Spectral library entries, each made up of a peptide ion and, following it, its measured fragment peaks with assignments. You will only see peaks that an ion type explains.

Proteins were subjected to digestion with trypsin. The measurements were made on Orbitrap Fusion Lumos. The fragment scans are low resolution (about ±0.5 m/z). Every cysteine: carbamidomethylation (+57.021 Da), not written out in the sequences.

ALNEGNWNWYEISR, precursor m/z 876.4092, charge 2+
- 1324.7 (1.00) = y10
- 967.5 (0.70) = y7
- 1153.6 (0.62) = y8
- 1453.7 (0.42) = y11
- 853.5 (0.37) = y6
- 1267.6 (0.36) = y9
- 667.4 (0.35) = y5
- 1567.7 (0.28) = y12
- 867.6 (0.22) = precursor-H2O++
- 504.4 (0.19) = y4
- 1307.6 (0.14) = y10-NH3
- 262.2 (0.12) = y2
- 375.3 (0.12) = y3
- 950.5 (0.10) = y7-NH3
- 1435.7 (0.09) = y11-H2O
- 244.1 (0.09) = y2-H2O
- 1550.8 (0.09) = y12-NH3
- 767.5 (0.09) = b7-H2O
- 157.1 (0.08) = y1-H2O or a2
- 1136.6 (0.08) = y8-NH3
- 185.1 (0.08) = b2
- 299.2 (0.07) = b3
- 1250.7 (0.06) = y9-NH3
- 785.4 (0.06) = b7
- 1085.6 (0.06) = b9
- 882.5 (0.05) = b8-NH3
- 582.4 (0.05) = b6-NH3
- 175.2 (0.05) = y1
Estimated probability: 0.99

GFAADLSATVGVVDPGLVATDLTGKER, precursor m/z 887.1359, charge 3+
- 1356.8 (1.00) = y13
- 679.1 (0.47) = y13++
- 1471.8 (0.34) = y14
- 990.5 (0.34) = y9 or b11
- 1089.7 (0.31) = y10 or b12
- 1570.9 (0.27) = y15 or b17
- 864.1 (0.25) = y17++
- 1727.0 (0.15) = y17
- 919.4 (0.14) = y8
- 703.4 (0.11) = y6
- 964.3 (0.10) = y19++
- 276.1 (0.09) = b3
- 818.5 (0.08) = y7
- 1259.8 (0.08) = y12
- 1099.8 (0.07) = y22++
- 258.1 (0.07) = b3-H2O
- 736.5 (0.07) = y14++
- 1202.8 (0.07) = y11
- 816.5 (0.06) = b9-H2O
- 489.4 (0.05) = y4
- 590.4 (0.04) = y5
- 205.1 (0.04) = b2
- 720.5 (0.04) = b16-H2O++
- 575.4 (0.04) = b6
- 462.2 (0.04) = b5
- 630.5 (0.03) = y12++
Estimated probability: 0.99